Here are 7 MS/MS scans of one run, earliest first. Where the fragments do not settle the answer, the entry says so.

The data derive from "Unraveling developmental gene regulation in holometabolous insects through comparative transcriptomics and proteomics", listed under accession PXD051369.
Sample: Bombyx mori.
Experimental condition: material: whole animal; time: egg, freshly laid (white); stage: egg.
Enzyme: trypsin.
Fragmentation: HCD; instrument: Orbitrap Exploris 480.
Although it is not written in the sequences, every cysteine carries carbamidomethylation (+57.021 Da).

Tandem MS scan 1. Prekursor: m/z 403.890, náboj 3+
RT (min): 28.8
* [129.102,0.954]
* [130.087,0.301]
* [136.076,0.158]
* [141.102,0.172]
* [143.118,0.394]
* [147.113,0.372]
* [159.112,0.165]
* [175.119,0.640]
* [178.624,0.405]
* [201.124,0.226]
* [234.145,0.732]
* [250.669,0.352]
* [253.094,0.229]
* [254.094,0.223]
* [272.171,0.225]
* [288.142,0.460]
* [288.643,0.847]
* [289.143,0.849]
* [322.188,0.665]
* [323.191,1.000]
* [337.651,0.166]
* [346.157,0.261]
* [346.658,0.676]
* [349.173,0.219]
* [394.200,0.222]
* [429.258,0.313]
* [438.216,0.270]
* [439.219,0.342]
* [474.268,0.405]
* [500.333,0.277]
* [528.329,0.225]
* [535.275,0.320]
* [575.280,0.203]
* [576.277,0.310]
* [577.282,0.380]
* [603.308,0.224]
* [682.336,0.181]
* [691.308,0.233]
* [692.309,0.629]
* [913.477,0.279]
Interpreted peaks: y1 = 175.119; y2 = 272.171; y4 = 474.268; y5 = 603.308; y8 = 913.477; a2 = 141.102
Matches:
1. APKPNVETTPR [probable, 90%]
Mods: none | Calculated mass: 1208.6513 Da | Bond coverage: 5 of 10

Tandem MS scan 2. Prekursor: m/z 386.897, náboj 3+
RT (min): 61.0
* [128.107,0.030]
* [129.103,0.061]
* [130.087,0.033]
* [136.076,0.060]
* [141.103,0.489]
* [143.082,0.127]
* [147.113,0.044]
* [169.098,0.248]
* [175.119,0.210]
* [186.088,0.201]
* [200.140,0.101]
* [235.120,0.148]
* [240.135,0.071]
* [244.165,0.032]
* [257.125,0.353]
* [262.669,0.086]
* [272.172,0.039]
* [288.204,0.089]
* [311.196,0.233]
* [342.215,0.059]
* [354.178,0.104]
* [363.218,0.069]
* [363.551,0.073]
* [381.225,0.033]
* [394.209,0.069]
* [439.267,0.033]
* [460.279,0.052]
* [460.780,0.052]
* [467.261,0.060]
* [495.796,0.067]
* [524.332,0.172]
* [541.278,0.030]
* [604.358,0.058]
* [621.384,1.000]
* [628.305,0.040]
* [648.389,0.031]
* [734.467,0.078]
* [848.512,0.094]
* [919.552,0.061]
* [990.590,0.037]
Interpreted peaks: y1 = 175.119; y2 = 288.204; y4 = 524.332; y4^2 = 262.669; y5 = 621.384; y5^2 = 311.196; y6 = 734.467; y7 = 848.512; y8 = 919.552; y8^2 = 460.279; y9 = 990.590; y9^2 = 495.796; y10^3 = 363.218; b2 = 169.098; b3 = 240.135; y5-NH3 = 604.358; a2 = 141.103; parent-NH3^3 = 381.225; AA internal = 143.082; AN internal = 186.088; PH internal = 235.120; AAN internal = 257.125; PAAN internal = 354.178; PAANL internal = 467.261; y10^3 isotope = 363.551; y8^2 isotope = 460.780
Matches:
1. APAANLPHVLR [confident, 99%]
Mods: none | Calculated mass: 1157.6669 Da | Bond coverage: 9 of 10

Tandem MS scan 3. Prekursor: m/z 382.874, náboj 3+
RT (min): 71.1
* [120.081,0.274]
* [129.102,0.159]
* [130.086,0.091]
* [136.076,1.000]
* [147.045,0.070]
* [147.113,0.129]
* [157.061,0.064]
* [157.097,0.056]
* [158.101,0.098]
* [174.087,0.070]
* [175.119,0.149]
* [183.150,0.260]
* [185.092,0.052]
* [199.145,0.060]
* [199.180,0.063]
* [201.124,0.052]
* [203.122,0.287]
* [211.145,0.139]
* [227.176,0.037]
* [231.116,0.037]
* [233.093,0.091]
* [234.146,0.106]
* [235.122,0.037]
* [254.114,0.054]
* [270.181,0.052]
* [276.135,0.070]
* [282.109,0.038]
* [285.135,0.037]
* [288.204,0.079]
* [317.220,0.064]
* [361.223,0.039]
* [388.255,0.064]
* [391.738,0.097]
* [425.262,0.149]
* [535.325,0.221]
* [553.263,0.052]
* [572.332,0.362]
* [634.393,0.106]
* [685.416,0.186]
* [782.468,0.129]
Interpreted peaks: y1 = 175.119; y2 = 288.204; y3 = 425.262; y4 = 572.332; y5 = 685.416; y6 = 782.468; y6^2 = 391.738; SP-CO internal = 157.097; PI-CO internal = 183.150; SP internal = 185.092; PI internal = 211.145; FH internal = 285.135; imm(F) = 120.081; imm(Y) = 136.076
Matches:
1. YNSPIFHLR [confident, 99%]
Mods: none | Calculated mass: 1145.5982 Da | Bond coverage: 6 of 8

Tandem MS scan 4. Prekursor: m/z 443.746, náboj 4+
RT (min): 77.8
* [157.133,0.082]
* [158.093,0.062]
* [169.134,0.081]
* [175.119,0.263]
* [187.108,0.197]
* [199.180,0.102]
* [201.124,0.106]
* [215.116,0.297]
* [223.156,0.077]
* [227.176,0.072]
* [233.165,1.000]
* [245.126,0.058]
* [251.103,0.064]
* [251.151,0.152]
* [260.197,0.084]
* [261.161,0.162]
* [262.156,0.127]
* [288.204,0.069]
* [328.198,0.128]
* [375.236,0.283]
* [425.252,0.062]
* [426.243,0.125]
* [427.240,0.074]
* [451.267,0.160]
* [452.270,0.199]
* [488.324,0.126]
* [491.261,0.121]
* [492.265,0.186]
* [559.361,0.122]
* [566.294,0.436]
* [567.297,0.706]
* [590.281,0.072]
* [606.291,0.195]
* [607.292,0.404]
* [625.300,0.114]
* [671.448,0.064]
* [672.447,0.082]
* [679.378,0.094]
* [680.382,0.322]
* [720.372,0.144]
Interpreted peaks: y2 = 260.197
Matches:
1. VFLHLLDTDKESNIK [possible, 55%]
2. SQKEIGDIAGVADVTIR [unlikely, 5%]
3. another sequence or form [possible, 40%]
More than one peptide fits the precursor and some of the fragments.

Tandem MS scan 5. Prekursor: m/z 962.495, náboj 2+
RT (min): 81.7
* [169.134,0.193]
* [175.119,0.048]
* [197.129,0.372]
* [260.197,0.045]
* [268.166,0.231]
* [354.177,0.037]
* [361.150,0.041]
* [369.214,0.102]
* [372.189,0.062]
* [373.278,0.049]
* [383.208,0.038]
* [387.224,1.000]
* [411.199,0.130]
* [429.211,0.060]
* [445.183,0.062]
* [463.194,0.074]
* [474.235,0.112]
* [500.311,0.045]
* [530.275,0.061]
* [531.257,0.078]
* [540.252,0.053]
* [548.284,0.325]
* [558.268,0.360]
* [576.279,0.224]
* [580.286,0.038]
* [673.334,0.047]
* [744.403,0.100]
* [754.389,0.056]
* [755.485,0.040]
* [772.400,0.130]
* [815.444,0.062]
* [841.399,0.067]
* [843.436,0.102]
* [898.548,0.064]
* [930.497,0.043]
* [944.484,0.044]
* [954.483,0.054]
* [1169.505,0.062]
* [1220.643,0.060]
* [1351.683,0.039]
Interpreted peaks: y2 = 260.197; y3 = 373.278; y6 = 755.485; b10 = 1169.505; parent-CH4SO^2 = 930.497
Matches:
1. LGNQHM(ox)QSEQPWVLLK [possible, 60%]
2. another sequence or form [possible, 40%]

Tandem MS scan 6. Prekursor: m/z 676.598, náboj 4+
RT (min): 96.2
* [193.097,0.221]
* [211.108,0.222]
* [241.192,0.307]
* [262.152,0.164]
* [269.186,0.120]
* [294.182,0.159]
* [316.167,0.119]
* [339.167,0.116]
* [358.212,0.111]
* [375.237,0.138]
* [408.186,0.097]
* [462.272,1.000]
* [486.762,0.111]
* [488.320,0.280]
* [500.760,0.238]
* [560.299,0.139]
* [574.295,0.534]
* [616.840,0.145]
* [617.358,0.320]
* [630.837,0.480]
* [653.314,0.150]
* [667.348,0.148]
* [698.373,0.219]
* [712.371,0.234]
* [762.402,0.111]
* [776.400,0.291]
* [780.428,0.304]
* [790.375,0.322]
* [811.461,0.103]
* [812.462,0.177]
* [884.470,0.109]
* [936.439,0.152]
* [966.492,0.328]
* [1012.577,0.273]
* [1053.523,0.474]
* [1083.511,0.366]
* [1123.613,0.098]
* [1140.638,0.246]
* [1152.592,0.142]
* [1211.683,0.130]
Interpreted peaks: y2 = 262.152; y3 = 375.237; y4 = 488.320; y5 = 617.358; y6 = 780.428; y8 = 966.492; y9 = 1053.523; y10 = 1152.592; y19^3 = 762.402; b5 = 653.314; b6 = 790.375; b8^2 = 500.760; b9^2 = 574.295; b10^2 = 630.837; b11^2 = 712.371; b12^2 = 776.400; y3-NH3 = 358.212
Matches:
1. DRFPHHPLFIYQVSGEYELISR [confident, 99%]
Mods: none | Calculated mass: 2702.3605 Da | Bond coverage: 15 of 21

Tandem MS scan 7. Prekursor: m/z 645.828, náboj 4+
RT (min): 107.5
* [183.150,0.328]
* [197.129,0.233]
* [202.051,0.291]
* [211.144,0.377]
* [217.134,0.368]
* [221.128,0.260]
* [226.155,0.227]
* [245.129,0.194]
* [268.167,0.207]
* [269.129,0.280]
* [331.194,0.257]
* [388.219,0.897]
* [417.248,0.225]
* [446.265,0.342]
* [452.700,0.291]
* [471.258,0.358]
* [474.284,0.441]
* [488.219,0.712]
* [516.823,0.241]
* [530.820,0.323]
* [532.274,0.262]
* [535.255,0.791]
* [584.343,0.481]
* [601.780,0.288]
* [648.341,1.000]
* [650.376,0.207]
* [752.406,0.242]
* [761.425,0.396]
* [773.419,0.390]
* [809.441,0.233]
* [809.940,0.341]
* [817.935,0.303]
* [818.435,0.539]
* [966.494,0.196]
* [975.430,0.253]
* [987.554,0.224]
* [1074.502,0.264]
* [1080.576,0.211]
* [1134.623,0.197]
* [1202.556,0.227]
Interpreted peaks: y3 = 417.248; y4 = 532.274; y6 = 773.419; y8 = 987.554; y9 = 1134.623; b8^2 = 452.700; b9 = 975.430; b9^2 = 488.219; b10 = 1074.502; b11 = 1202.556; b11^2 = 601.780
Matches:
1. AQHHDVTDAVQPFFTLQLDIER [probable, 90%]
Mods: none | Calculated mass: 2579.2769 Da | Bond coverage: 9 of 21